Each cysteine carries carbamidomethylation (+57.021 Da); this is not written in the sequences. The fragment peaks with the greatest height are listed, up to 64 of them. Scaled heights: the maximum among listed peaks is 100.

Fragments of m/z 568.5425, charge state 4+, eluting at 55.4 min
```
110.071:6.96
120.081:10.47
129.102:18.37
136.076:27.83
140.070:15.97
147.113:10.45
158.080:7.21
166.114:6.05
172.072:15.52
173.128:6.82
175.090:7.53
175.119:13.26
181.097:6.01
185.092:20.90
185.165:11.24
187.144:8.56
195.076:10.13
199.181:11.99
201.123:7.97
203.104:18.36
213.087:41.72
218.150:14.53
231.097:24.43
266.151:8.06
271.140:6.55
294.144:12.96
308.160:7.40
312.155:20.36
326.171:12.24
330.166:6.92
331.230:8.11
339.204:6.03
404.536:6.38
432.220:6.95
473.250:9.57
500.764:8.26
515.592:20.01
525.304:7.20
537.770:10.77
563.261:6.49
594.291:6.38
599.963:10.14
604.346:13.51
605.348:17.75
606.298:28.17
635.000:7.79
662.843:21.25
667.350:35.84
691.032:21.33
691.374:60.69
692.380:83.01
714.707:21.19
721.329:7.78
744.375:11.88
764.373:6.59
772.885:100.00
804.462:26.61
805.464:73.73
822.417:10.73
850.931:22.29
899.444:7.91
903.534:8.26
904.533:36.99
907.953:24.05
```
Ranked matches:
* ETLLNGVGYLHEGLSPMERR, 99%
Calculated monoisotopic mass: 2270.1478 Da
Precursor mass error: -3.0 ppm
Intensity explained: 40%
Backbone bonds with an ion: 13 of 19
Neutral mass: 2270.141 Da
Stretches of unproven order: G13-E18
Ion assignments: 110.071 [imm. H], 136.076 [imm. Y], 166.114 [y2 2+], 175.119 [y1], 203.104 [a2], 213.087 [b2-H2O], 231.097 [b2], 271.140 [internal NGV], 326.171 [b3-H2O], 404.536 [y10 3+], 473.250 [y8 2+], 515.592 [y13 3+], 537.770 [y9 2+], 606.298 [y10 2+], 662.843 [y11 2+], 714.707 [y19 3+], 744.375 [y12 2+], 764.373 [y13-NH3 2+], 772.885 [y13 2+], 822.417 [y14 2+], 850.931 [y15 2+], 899.444 [y16-NH3 2+], 907.953 [y16 2+]

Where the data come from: Species listed for the study: Homo sapiens and Mus musculus. Recorded for this sample: strain: C57BL/6; material: cerebellum; genotype: wild type; extract: whole tissue lysate (8 M urea); method: Orbitrap Exploris 480. The sample was digested using trypsin. The fragmentation method was HCD.